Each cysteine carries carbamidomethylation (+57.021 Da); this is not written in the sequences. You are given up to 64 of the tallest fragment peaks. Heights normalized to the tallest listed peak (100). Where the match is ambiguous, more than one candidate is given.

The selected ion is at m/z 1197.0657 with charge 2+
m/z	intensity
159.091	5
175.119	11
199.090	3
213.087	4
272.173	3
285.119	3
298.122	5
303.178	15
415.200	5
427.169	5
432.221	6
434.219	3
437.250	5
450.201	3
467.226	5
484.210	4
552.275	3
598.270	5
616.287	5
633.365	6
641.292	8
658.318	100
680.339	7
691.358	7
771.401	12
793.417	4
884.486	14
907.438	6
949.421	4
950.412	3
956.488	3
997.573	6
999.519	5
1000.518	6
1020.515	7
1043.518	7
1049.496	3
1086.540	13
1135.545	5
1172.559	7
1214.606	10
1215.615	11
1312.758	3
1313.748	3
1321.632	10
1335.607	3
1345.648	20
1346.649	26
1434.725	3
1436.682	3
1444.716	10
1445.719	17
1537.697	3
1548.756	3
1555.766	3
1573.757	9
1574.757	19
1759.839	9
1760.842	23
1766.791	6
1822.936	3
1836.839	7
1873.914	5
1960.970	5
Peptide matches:
  GGSTMSLWEVMQSDLIPEEQR [99%]
Modifications: none; Formula: C101H161N27O36S2; Monoisotopic mass: 2392.1039 Da; Precursor error: +5.4 ppm; Matched intensity: 59%; Backbone bonds with an ion: 13 of 20; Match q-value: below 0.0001; Organism: Zalophus californianus; Stretches of unproven order: G1-L7, P17-E18
Matched peaks: 159.091 = imm(W); 175.119 = y1; 285.119 = b4-H2O; 303.178 = y2; 415.200 = y3-NH3; 432.221 = y3; 641.292 = y5-NH3; 658.318 = y5; 771.401 = y6; 884.486 = y7; 949.421 = b9; 999.519 = y8; 1000.518 = y8 13C; 1086.540 = y9; 1214.606 = y10; 1215.615 = y10 13C; 1345.648 = y11; 1346.649 = y11 13C; 1444.716 = y12; 1445.719 = y12 13C; 1573.757 = y13; 1759.839 = y14

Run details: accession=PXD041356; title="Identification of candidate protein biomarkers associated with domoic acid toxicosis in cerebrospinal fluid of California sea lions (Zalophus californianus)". Taxonomy: Zalophus californianus. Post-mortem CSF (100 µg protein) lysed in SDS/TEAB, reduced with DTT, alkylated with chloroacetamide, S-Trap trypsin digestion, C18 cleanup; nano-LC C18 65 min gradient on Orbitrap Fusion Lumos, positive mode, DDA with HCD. Sample conditions: material: cerebrospinal fluid; setting: stranded animals in rehabilitation, collected post-mortem. Enzyme used for proteolysis: trypsin. Spectra were acquired on Orbitrap Fusion Lumos.